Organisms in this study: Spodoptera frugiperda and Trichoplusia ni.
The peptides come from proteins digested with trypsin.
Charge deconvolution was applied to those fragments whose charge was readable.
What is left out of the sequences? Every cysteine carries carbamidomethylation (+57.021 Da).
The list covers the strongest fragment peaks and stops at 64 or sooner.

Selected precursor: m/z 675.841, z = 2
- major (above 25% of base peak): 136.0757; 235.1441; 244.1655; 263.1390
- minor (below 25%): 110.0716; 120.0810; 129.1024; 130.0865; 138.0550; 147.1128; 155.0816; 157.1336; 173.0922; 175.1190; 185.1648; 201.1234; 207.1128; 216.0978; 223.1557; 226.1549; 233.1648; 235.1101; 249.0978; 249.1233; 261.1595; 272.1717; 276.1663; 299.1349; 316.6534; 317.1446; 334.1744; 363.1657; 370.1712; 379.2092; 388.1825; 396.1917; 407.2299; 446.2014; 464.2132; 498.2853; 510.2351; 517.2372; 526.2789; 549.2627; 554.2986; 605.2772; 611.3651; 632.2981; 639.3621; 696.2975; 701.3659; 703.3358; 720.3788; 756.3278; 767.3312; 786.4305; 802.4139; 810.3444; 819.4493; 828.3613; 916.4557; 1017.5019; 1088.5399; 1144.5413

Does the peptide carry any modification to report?
No, nothing to report.

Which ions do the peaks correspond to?
147.1128 [y1 +K] | 244.1655 [y2 +P] | 407.2299 [y3 +Y] | 554.2986 [y4 +F] | 701.3659 [y5 +F] | 802.4139 [y6 +T] | 916.4557 [y7 +N] | 1017.5019 [y8 +T] | 1088.5399 [y9 +A] | 263.1390 [b2 +VY] | 334.1744 [b3 +A] | 549.2627 [b5 +TN] | 129.1024 [y1-H2O] | 130.0865 [y1-NH3] | 226.1549 [y2-H2O] | 632.2981 [b6-H2O] | 235.1441 [a2] | 155.0816 [int. AT-H2O] | 173.0922 [int. AT] | 207.1128 [int. YA-CO] | 216.0978 [int. TN] | 235.1101 [int. YA] | 249.1233 [int. TF] | 299.1349 [int. TNT-H2O] | 317.1446 [int. TNT] | 363.1657 [int. NTF] | 388.1825 [int. ATNT] | 396.1917 [int. TFF] | 464.2132 [int. TNTF] | 510.2351 [int. NTFF] | 120.0810 [Imm-F] | 136.0757 [Imm-Y]

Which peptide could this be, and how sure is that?
VYATNTFFYPK [99%]